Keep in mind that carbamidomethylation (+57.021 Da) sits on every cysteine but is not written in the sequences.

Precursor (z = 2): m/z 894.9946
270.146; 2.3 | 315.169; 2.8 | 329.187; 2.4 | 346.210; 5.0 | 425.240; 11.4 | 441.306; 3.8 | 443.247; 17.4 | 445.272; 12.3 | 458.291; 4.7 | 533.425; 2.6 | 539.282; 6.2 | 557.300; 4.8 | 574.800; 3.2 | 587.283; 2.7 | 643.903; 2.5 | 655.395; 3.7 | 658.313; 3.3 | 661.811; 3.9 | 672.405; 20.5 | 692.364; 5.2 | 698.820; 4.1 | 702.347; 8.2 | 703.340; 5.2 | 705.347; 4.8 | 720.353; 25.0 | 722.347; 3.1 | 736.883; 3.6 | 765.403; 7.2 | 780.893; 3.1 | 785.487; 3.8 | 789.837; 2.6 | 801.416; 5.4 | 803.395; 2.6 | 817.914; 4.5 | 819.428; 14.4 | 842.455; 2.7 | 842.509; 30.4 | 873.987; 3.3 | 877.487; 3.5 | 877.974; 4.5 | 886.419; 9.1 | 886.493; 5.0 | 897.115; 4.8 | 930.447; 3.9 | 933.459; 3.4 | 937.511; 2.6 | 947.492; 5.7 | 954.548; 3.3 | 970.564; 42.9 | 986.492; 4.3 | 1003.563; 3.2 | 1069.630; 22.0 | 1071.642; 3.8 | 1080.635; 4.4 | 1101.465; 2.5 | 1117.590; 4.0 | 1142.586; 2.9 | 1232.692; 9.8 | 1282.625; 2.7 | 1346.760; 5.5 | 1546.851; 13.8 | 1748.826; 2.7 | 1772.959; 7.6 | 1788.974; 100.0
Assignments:
346.21  y3 +QAK
445.27  y4 +V
672.41  y6 +NL
785.49  y7 +I
842.51  y8 +G
970.56  y9 +Q
1069.63  y10 +V
1232.69  y11 +Y
1346.76  y12 +N
1546.85  y13 +K[Lactyl]
443.25  b3 +EIK[Lactyl]
557.30  b4 +N
720.35  b5 +Y
819.43  b6 +V
947.49  b7 +Q
1117.59  b9 +GI
329.19  y3-NH3
425.24  b3-H2O
539.28  b4-H2O
702.35  b5-H2O
703.34  b5-NH3
801.42  b6-H2O
930.45  b7-NH3
986.49  b8-H2O
692.36  a5
886.49  precursor-NH3²⁺
1788.97  precursor
What it could be: {"EIK[Lactyl]NYVQGINLVQAK": "probable, 90%"}
PTMs: lactylation on K3 | Theoretical neutral mass: 1787.9781 Da | Precursor mass error: -2.0 ppm | Bond coverage: 10 of 14 | Protein match: Large ribosomal subunit protein bL12m (Mrpl12, Q9DB15) | Location: 151-165 | Protein's organism: Mus musculus | Observed mass: 1787.975 Da

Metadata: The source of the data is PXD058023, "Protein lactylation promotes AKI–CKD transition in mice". organism=Mus musculus. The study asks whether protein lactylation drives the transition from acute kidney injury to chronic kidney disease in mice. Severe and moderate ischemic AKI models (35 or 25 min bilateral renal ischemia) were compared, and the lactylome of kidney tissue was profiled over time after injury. Experimental condition: material: kidney. The sample was digested using trypsin. Instrument for these spectra: timsTOF Pro. Peaks come from MaxQuant's processed lists, in which most multiply charged fragments are given as 1+.